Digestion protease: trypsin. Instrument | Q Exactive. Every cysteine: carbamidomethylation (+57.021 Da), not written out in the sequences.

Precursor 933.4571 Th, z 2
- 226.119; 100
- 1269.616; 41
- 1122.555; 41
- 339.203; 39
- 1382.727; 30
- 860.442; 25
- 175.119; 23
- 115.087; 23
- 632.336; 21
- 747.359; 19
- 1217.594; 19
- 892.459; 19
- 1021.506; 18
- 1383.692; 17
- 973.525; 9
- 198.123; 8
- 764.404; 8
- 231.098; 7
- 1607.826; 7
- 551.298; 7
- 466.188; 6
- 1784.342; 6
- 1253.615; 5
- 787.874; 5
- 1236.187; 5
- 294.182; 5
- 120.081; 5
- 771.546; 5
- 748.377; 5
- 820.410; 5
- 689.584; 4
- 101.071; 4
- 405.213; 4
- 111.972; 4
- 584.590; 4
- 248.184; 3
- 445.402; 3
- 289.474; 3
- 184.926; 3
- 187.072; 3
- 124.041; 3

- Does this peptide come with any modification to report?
  No, nothing to report.

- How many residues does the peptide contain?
  The peptide is 15 residues long.

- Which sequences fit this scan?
  EEPQLFTEQNVQTFR - very strong

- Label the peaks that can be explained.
  101.071: imm(Q); 120.081: imm(F); 175.119: y1; 198.123: internal PQ-CO; 226.119: internal PQ; 231.098: a2; 339.203: internal PQL; 466.188: b4-H2O; 551.298: y4; 747.359: y12-NH3++; 764.404: y6; 892.459: y7; 1021.506: y8; 1122.555: y9; 1269.616: y10; 1382.727: y11; 1607.826: y13

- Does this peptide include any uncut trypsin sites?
  No missed sites.